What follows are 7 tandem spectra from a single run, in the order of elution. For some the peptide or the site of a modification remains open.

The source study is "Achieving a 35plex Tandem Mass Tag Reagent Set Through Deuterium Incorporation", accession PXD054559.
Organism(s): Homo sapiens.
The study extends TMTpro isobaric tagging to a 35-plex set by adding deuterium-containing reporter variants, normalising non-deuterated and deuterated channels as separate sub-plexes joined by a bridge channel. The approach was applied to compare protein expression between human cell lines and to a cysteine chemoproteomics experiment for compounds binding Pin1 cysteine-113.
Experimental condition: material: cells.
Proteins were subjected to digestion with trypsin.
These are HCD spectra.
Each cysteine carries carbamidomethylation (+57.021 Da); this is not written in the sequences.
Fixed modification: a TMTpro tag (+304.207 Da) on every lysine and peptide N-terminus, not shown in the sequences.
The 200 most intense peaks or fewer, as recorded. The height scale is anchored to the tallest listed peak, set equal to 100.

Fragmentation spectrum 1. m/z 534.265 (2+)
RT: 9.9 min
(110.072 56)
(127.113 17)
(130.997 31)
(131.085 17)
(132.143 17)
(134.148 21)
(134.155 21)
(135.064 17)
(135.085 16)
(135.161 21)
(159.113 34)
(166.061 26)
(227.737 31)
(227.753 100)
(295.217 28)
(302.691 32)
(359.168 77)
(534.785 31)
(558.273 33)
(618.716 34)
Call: unassigned
Measured neutral mass: 1066.515 Da

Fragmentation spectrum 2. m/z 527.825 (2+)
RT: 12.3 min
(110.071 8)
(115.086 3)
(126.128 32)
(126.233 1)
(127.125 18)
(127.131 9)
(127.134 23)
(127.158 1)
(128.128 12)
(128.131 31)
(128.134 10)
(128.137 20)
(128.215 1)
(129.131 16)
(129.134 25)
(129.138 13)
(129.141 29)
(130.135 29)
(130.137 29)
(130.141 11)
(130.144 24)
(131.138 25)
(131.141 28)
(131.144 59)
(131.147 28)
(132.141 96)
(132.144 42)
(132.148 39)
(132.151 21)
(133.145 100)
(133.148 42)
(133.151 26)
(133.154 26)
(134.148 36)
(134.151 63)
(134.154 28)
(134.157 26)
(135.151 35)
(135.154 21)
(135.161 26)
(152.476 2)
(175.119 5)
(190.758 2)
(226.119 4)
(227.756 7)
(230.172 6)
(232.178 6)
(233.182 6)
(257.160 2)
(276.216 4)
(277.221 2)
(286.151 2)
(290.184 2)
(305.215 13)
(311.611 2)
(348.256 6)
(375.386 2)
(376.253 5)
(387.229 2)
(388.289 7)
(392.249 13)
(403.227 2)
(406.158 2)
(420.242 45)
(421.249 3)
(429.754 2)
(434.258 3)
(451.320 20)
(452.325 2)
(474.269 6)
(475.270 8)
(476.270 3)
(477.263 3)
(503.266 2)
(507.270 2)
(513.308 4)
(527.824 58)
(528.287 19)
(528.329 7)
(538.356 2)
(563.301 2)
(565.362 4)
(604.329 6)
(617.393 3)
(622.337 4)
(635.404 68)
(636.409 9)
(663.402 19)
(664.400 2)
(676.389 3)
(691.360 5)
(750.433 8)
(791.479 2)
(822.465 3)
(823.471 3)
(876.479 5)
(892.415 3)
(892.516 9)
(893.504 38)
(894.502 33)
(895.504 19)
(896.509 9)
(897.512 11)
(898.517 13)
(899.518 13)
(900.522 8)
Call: no peptide assigned
Measured neutral mass: 1053.635 Da

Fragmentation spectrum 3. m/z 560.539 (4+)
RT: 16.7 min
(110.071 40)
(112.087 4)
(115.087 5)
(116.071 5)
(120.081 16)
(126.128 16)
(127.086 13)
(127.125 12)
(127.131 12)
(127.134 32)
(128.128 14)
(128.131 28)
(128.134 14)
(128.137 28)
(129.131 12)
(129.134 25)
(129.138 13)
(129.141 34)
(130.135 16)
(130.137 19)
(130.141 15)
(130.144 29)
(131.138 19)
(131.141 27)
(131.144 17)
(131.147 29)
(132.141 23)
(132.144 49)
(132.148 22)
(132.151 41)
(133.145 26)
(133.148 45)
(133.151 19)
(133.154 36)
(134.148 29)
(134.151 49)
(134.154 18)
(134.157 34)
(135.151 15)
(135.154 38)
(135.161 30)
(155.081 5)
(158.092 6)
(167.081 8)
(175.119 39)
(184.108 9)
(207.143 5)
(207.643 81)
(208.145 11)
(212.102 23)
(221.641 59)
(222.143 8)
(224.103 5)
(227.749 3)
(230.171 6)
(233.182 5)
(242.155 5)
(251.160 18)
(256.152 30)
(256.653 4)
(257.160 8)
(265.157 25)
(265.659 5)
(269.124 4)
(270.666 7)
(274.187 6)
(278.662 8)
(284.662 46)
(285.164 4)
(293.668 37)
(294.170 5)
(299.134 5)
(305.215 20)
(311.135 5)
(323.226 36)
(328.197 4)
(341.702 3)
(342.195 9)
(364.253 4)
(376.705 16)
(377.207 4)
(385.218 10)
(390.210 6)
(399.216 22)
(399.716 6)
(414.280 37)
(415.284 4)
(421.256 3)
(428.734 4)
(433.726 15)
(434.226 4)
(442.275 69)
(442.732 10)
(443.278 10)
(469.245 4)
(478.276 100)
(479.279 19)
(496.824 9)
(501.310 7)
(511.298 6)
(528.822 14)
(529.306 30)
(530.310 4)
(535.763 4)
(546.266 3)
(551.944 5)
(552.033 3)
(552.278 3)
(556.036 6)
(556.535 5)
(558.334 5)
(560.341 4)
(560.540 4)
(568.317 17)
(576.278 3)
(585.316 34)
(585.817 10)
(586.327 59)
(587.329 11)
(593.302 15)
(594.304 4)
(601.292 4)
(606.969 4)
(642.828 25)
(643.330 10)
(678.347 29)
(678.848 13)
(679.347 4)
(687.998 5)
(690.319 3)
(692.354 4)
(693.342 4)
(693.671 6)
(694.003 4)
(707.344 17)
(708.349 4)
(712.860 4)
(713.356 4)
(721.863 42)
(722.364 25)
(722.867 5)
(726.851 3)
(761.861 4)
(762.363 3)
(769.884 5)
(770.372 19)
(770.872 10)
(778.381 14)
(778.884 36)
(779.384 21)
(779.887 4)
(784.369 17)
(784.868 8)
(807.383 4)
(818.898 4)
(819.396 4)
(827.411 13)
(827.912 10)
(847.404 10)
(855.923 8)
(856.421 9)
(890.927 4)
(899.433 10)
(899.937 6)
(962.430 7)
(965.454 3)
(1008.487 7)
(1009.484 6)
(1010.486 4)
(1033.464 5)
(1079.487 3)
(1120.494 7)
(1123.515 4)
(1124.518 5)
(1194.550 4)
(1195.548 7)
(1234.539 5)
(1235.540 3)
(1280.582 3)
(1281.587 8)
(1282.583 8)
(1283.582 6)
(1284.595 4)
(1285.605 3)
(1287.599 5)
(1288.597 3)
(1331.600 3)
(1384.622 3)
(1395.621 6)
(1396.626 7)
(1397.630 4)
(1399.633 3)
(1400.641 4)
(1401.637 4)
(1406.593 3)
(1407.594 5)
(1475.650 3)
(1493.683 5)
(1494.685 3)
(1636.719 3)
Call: no peptide assigned
Measured neutral mass: 2238.127 Da

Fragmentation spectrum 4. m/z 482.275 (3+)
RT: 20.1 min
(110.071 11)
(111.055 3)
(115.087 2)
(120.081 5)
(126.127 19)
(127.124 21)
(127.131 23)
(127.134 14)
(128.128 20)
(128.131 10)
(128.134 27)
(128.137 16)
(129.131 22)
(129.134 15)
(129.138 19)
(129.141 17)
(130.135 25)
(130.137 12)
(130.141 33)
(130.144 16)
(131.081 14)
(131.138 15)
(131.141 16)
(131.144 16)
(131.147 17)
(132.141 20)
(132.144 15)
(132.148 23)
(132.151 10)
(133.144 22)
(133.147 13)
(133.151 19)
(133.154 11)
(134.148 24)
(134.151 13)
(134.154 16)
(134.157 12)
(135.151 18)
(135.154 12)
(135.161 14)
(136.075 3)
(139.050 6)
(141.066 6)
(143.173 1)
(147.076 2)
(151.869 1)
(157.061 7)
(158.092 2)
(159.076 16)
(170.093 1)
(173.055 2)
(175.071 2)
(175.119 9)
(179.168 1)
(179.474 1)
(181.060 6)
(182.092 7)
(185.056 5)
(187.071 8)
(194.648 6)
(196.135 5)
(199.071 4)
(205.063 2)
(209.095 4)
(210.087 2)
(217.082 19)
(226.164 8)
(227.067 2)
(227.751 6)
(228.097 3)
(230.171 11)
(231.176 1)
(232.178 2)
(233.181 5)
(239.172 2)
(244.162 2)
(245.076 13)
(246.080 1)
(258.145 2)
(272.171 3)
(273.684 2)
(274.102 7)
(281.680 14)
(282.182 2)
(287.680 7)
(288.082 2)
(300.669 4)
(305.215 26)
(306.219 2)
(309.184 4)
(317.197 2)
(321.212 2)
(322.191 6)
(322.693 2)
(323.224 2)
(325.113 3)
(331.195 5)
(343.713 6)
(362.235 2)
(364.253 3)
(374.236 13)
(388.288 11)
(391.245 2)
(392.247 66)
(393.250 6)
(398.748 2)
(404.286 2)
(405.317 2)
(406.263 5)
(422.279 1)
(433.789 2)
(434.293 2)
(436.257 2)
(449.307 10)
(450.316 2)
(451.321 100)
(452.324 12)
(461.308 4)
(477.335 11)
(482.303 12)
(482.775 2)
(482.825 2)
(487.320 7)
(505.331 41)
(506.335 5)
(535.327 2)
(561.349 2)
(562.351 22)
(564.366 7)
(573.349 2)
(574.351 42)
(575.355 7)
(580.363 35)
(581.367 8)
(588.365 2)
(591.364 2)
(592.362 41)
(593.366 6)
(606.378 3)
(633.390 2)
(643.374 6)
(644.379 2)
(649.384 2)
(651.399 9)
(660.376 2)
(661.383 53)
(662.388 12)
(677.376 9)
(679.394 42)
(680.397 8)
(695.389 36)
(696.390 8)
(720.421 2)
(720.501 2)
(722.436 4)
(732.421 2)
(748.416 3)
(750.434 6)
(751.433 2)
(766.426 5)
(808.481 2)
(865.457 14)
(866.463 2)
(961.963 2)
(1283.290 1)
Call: SLSSADEK
Est. probability: 0.98
Protein's organism: Homo sapiens
Measured neutral mass: 1443.803 Da
Peak annotations:
451.321 y1
392.247 b1
661.383 b4-18
679.394 b4
574.351 b3-18
592.362 b3
505.331 b2
695.389 y3
580.363 y2
130.141 reporter ion
128.134 reporter ion
305.215 tag ion
130.135 reporter ion
134.148 reporter ion
132.148 reporter ion
127.131 reporter ion
562.351 y2-18
133.144 reporter ion
129.131 reporter ion
127.124 reporter ion
128.128 reporter ion
132.141 reporter ion
126.127 reporter ion
133.151 reporter ion
217.082 int. DE-28
129.138 reporter ion
135.151 reporter ion
129.141 reporter ion
131.147 reporter ion
130.144 reporter ion
159.076 int. SA
128.137 reporter ion
131.144 reporter ion
134.154 reporter ion
131.141 reporter ion
132.144 reporter ion
131.138 reporter ion
129.134 reporter ion
865.457 b6
281.680 y2-18^2+
127.134 reporter ion
135.161 reporter ion
131.081 int. SA-28
133.147 reporter ion
245.076 int. DE
134.151 reporter ion
662.388 b4-18 isotope
130.137 reporter ion
134.157 reporter ion
452.324 y1 isotope
135.154 reporter ion
133.154 reporter ion
477.335 a2
128.131 reporter ion
132.151 reporter ion
651.399 a4
677.376 y3-18
187.071 int. AD
680.397 b4 isotope
581.367 y2 isotope
226.164 y1^2+
696.390 y3 isotope
487.320 b2-18
157.061 int. SS-18
564.366 a3
274.102 int. SAD
575.355 b3-18 isotope
141.066 int. SA-18
750.434 b5
593.366 b3 isotope
393.250 b1 isotope
506.335 b2 isotope
766.426 y4
722.436 a5
748.416 y4-18
364.253 a1
147.076 int. SS-28
434.293 y1-17
175.071 int. SS
732.421 b5-18
306.219 tag ion isotope
282.182 y2-18^2+ isotope
866.463 b6 isotope
751.433 b5 isotope
227.067 int. DE-18
246.080 int. DE isotope

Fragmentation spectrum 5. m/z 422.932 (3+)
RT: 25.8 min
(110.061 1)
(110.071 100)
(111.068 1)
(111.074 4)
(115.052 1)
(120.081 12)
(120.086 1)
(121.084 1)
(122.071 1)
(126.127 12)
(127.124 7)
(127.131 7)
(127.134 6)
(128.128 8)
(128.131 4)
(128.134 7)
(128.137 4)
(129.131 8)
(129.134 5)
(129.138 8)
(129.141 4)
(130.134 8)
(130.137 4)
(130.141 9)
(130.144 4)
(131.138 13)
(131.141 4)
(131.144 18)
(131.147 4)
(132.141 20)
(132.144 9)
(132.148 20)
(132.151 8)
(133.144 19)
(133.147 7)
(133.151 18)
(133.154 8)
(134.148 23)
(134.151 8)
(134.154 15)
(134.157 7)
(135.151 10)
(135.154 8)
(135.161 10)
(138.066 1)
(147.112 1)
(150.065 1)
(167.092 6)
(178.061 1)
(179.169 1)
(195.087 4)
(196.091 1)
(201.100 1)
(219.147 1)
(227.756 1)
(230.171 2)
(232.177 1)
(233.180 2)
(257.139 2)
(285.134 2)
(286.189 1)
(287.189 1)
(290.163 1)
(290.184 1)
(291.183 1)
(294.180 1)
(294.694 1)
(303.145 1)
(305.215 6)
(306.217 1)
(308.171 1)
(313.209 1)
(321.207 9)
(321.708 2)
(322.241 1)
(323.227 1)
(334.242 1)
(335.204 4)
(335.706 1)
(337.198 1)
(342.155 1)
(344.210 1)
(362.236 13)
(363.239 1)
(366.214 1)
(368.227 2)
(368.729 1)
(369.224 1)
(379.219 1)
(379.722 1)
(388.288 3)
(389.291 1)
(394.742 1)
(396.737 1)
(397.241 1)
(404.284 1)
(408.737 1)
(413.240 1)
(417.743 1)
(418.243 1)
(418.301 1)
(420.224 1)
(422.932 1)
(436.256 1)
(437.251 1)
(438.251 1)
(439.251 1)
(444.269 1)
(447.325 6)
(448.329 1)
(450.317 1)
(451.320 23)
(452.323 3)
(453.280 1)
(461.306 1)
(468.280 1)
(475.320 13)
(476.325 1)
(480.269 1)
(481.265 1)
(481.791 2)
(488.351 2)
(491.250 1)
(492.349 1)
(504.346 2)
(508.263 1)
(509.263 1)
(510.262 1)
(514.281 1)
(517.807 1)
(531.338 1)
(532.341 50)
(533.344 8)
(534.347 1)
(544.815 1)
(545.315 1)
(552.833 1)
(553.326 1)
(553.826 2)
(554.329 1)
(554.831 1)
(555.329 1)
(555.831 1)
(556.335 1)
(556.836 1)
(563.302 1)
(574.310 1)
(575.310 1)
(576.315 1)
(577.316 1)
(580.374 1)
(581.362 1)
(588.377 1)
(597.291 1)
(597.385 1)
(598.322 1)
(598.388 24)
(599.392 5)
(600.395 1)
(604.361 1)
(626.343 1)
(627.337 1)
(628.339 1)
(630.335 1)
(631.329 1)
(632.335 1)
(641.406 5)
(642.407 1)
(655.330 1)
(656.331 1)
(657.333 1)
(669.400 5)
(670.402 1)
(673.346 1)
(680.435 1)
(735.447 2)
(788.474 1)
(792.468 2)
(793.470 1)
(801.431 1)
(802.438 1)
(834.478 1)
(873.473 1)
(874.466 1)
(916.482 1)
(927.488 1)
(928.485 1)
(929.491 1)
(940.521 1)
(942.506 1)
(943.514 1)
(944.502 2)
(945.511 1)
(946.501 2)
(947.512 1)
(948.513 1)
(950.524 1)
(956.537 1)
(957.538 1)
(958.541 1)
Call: no reliable match
Measured neutral mass: 1265.774 Da

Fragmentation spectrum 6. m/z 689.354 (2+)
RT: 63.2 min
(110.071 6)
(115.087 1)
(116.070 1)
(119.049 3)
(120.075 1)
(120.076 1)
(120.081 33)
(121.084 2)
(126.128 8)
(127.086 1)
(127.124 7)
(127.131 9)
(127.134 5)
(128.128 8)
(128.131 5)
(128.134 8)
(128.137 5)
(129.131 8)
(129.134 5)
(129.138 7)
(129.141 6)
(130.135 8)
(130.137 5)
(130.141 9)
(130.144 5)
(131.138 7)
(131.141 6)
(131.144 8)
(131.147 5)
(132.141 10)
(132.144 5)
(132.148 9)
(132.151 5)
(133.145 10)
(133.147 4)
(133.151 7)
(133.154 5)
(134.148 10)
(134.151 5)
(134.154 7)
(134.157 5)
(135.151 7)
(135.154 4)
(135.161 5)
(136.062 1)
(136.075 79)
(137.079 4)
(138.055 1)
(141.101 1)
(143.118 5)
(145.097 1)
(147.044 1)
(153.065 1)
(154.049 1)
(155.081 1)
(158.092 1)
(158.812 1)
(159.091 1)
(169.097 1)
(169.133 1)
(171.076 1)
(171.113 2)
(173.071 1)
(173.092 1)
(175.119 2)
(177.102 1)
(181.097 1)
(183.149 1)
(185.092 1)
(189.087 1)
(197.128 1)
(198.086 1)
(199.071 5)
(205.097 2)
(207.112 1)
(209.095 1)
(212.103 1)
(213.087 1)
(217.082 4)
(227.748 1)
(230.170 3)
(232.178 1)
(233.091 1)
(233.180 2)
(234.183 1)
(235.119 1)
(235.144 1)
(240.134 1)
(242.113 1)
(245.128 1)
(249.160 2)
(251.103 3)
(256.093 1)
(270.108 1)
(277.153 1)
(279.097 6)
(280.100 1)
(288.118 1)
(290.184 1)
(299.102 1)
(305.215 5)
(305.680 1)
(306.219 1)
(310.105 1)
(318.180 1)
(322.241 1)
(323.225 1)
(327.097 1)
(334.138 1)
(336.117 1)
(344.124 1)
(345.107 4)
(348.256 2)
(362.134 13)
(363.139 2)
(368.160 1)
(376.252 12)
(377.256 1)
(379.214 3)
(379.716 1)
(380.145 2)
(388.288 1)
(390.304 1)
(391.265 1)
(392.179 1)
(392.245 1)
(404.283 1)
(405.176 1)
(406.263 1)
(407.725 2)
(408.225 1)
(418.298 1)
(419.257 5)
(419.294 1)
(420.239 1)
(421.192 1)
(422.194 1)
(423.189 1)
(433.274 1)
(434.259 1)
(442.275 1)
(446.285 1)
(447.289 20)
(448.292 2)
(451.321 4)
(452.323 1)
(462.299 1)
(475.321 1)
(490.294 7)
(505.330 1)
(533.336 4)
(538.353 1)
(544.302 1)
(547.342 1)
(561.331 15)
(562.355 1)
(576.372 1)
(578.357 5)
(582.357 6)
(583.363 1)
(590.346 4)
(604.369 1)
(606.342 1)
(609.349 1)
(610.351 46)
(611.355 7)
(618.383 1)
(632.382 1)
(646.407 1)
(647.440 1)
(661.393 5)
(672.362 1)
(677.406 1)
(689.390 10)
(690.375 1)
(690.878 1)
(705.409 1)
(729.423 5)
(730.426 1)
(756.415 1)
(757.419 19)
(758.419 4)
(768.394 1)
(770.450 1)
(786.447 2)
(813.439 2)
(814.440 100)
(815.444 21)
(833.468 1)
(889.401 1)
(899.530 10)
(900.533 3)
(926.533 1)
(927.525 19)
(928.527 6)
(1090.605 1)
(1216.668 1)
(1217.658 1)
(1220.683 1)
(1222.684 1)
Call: no peptide assigned
Measured neutral mass: 1376.693 Da

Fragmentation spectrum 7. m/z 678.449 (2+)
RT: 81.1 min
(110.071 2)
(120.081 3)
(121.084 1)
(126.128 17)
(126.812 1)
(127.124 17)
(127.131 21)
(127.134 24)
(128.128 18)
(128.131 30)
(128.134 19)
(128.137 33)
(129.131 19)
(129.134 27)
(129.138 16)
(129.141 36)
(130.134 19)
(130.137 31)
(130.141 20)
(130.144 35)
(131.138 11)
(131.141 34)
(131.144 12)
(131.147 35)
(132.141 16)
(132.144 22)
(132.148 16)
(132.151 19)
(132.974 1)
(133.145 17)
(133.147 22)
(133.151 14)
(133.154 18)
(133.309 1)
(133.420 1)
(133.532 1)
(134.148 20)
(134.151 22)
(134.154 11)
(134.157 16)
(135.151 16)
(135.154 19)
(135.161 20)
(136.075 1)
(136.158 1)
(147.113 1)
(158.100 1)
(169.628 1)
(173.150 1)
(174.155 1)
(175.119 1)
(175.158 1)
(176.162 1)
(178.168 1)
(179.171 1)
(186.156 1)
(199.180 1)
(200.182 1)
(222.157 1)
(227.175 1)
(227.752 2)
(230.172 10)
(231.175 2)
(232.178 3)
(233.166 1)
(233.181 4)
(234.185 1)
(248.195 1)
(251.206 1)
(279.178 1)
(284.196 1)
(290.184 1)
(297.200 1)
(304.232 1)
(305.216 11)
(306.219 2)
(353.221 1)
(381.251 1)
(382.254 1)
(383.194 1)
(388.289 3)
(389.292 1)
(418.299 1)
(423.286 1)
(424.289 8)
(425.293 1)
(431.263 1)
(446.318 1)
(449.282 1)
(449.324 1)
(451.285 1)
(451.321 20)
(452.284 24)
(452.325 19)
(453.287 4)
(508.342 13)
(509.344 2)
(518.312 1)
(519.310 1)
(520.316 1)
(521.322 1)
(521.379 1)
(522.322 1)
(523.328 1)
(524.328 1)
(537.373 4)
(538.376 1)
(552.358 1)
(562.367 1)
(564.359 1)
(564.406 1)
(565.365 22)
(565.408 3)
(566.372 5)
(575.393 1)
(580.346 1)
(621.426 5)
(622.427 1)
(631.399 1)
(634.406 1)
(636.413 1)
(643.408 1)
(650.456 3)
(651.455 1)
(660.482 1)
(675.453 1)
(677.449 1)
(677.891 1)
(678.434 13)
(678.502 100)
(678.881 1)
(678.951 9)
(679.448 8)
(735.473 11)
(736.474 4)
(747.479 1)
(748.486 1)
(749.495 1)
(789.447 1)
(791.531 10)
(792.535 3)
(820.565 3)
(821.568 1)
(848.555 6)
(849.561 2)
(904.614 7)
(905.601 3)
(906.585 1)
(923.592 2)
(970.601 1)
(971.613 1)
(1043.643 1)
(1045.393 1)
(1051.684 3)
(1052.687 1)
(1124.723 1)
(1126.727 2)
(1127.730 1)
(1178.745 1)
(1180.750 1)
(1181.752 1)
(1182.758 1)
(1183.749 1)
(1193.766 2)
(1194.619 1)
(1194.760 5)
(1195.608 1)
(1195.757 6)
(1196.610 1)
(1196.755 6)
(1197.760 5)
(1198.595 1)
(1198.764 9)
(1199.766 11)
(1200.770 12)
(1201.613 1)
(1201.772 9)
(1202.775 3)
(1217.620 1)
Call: no confident match
Measured neutral mass: 1354.883 Da